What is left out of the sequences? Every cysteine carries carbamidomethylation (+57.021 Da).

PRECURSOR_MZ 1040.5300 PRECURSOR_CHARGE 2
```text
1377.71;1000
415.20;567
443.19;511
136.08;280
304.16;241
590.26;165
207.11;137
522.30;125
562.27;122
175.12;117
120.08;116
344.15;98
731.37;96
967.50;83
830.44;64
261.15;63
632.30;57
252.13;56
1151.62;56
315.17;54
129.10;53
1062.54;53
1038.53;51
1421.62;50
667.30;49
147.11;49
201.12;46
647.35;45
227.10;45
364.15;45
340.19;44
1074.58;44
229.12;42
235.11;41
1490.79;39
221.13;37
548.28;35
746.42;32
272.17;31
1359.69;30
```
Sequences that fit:
#1 (pyro)-QPAYFIPELAHVVAAADER, high, 99%
Error: +1.4 ppm
Intensity explained: 82%
Measured neutral mass: 2079.045 Da
Residues whose order the peaks leave open: Q1-Y4, P7-E8, A14-D17
Peak annotations:
* 1377.71 = y13
* 415.20 = a4
* 443.19 = b4
* 136.08 = immonium Y
* 304.16 = y2
* 590.26 = b5
* 207.11 = internal AY-CO
* 562.27 = a5
* 175.12 = y1
* 120.08 = immonium F
* 731.37 = y7
* 967.50 = y9
* 830.44 = y8
* 632.30 = y6
* 252.13 = a3
* 1151.62 = y11
* 1038.53 = y10
* 647.35 = internal PELAHV
* 227.10 = internal PE
* 340.19 = internal IPE
* 235.11 = internal AY
* 1490.79 = y14
* 548.28 = internal PELAH

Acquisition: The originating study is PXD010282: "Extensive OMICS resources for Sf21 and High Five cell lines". The study's record names Spodoptera frugiperda and Trichoplusia ni. Sample conditions: strain: Sf21; material: cells; extract: tryptic peptides, high pH reversed-phase prefractionated; method: MaxQuant Andromeda peak list, HCD FTMS. The protease used was trypsin. Fragment m/z values are singly charged equivalents where a charge could be assigned, and as recorded otherwise.